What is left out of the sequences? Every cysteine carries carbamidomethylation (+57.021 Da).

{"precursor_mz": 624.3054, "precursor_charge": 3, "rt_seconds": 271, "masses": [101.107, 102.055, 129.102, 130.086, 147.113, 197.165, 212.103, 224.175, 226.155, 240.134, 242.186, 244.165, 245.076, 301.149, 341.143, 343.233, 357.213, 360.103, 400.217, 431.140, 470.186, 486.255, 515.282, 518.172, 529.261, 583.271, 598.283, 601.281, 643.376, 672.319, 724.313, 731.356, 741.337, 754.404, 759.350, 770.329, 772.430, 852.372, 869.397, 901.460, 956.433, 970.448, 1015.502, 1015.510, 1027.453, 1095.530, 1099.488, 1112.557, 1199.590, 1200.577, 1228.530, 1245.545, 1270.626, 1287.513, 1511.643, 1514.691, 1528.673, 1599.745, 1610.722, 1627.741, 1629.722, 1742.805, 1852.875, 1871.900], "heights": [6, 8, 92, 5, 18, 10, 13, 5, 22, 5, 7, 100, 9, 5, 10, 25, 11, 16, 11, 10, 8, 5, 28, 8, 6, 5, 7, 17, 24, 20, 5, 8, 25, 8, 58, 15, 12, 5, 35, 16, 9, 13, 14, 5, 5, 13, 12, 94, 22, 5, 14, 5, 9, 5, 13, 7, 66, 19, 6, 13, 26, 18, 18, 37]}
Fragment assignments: y1+ +K at 147.11; y2+ +P at 244.17; y3+ +V at 343.23; y5+ +GD at 515.28; y6+ +K at 643.38; y8+ +EE at 901.46; y9+ +N at 1015.50; y10+ +P at 1112.56; y11+ +S at 1199.59; y12+ +A at 1270.63; y14+ +ED at 1514.69; y15+ +D at 1629.72; y16+ +L at 1742.81; b2+ +KL at 242.19; b3+ +D at 357.21; b4+ +E at 486.26; b5+ +D at 601.28; b6+ +A at 672.32; b7+ +S at 759.35; b9+ +PN at 970.45; b10+ +E at 1099.49; b11+ +E at 1228.53; b14+ +KGD at 1528.67; b15+ +V at 1627.74; y1-H2O+ at 129.10; y1-NH3+ at 130.09; y2-H2O+ at 226.16; y7-H2O+ at 754.40; y10-NH3+ at 1095.53; b2-H2O+ at 224.18; b5-H2O+ at 583.27; b7-H2O+ at 741.34; b14-NH3+ at 1511.64; b15-NH3+ at 1610.72; a1+ at 101.11; a7+ at 731.36; a15+ at 1599.75; internal-PN at 212.10; internal-DE at 245.08; internal-KGD at 301.15; internal-PNE at 341.14; internal-DED at 360.10; internal-KGDV at 400.22; internal-DEDA at 431.14; internal-PNEE at 470.19; internal-PNEEK at 598.28; immonium E at 102.06
Best match: KLDEDASPNEEKGDVPK (0.99)
Elemental formula: C78H127N21O32
Theoretical neutral mass: 1869.8956 Da
Bonds covered: 15 of 16
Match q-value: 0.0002
Measured neutral mass: 1869.894 Da
Order not shown by the fragments: G13-D14

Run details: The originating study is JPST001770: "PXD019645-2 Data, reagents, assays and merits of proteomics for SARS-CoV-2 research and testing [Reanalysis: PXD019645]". Cleaved with trypsin. Source instrument: Orbitrap Fusion Lumos.